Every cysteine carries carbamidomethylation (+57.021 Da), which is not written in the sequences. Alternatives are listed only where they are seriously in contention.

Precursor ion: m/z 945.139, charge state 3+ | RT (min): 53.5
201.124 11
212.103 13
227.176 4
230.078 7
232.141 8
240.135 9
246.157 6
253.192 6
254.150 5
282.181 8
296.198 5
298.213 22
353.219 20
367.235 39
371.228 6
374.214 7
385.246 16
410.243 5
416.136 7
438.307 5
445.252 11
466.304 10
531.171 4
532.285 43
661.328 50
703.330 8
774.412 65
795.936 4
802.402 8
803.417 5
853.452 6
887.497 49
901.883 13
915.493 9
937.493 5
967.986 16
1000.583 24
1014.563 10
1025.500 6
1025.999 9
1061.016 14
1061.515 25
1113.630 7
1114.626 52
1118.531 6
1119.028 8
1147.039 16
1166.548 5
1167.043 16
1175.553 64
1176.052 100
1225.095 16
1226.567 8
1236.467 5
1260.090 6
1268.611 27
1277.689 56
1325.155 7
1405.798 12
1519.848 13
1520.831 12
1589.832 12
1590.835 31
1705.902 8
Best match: ALLSVGGDADNDDANKYNLLLESAQAR
Conf.: 99%
Alternatives: n/a
Mods: none; Elemental formula: C119H193N35O45; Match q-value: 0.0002; Precursor neutral mass: 2832.395 Da
Ions assigned:
201.124 11 LS internal
212.103 13 none
227.176 4 LL internal
230.078 7 DN internal
232.141 8 none
240.135 9 none
246.157 6 y2
253.192 6 none
254.150 5 none
282.181 8 none
296.198 5 none
298.213 22 b3
353.219 20 none
367.235 39 b4-18
371.228 6 none
374.214 7 y3
385.246 16 b4
410.243 5 none
416.136 7 none
438.307 5 none
445.252 11 y4
466.304 10 b5-18
531.171 4 none
532.285 43 y5
661.328 50 y6
703.330 8 none
774.412 65 y7
795.936 4 y14^2
802.402 8 none
803.417 5 none
853.452 6 y15^2
887.497 49 y8
901.883 13 none
915.493 9 none
937.493 5 none
967.986 16 y17^2
1000.583 24 y9
1014.563 10 none
1025.500 6 y18^2
1025.999 9 y18^2+i
1061.016 14 y19^2
1061.515 25 y19^2+i
1113.630 7 none
1114.626 52 y10
1118.531 6 y20^2
1119.028 8 y20^2+i
1147.039 16 y21^2
1166.548 5 y22-18^2
1167.043 16 y22-17^2
1175.553 64 y22^2
1176.052 100 y22^2+i
1225.095 16 y23^2
1226.567 8 none
1236.467 5 none
1260.090 6 y24-17^2
1268.611 27 y24^2
1277.689 56 y11
1325.155 7 y25^2
1405.798 12 none
1519.848 13 none
1520.831 12 none
1589.832 12 none
1590.835 31 none
1705.902 8 y15

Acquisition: The sample was obtained from Galleria mellonella. Sample details: material: saliva; time: larva; medium: beeswax. The proteins underwent trypsin digestion. The mass spectrometer used for acquisition was Q Exactive HF.